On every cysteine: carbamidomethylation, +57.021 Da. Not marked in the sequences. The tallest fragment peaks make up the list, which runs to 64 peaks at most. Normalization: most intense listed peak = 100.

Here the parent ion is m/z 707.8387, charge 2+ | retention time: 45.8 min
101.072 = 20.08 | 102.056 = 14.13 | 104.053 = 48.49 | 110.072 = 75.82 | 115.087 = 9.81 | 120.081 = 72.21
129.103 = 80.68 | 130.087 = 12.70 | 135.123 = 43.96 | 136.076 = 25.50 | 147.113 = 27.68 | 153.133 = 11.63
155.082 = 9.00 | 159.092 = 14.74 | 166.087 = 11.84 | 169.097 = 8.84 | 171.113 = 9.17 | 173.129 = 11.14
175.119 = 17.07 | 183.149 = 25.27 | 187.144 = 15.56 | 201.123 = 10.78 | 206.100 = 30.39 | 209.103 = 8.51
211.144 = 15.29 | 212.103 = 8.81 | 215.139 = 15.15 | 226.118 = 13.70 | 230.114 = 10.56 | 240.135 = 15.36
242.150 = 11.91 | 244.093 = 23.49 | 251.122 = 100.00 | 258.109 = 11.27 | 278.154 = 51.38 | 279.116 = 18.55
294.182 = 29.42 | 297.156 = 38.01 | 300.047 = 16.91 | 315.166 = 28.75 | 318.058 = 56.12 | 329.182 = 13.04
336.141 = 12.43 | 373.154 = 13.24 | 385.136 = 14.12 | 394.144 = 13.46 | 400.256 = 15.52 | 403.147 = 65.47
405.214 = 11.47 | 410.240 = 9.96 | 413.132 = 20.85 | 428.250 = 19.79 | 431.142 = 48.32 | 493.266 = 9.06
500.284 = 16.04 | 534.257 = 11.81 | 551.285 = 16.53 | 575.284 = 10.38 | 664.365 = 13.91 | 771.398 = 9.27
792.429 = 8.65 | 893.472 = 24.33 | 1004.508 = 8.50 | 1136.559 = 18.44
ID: MFDQTQIQEFK
Estimated probability: 0.99
Elemental formula: C63H95N15O20S
Calculated mass: 1413.6599 Da
Error: +2.1 ppm
Explained intensity: 37%
Cleavages seen: 8 of 10
Precursor neutral mass: 1413.663 Da
Order not shown by the fragments: M1-F2, Q8-E9
What each peak is:
101.072	immonium Q
102.056	immonium E
104.053	immonium M
120.081	immonium F
129.103	y1-H2O
130.087	y1-NH3
147.113	y1
251.122	a2
279.116	b2
294.182	y2
394.144	b3
405.214	y3-H2O
534.257	y4-NH3
551.285	y4
664.365	y5
792.429	y6
893.472	y7
1004.508	y8-NH3
1136.559	y9

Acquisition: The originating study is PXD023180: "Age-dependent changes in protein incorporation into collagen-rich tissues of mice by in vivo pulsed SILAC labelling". In terms of species, the sample is from Mus musculus. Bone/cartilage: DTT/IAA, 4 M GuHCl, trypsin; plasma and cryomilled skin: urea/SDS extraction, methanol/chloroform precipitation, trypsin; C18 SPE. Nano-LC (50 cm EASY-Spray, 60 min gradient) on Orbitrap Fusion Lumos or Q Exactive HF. Recorded for this sample: treatment: pulsed SILAC heavy lysine diet. Cleaved with trypsin. The experiment used HCD for fragmentation.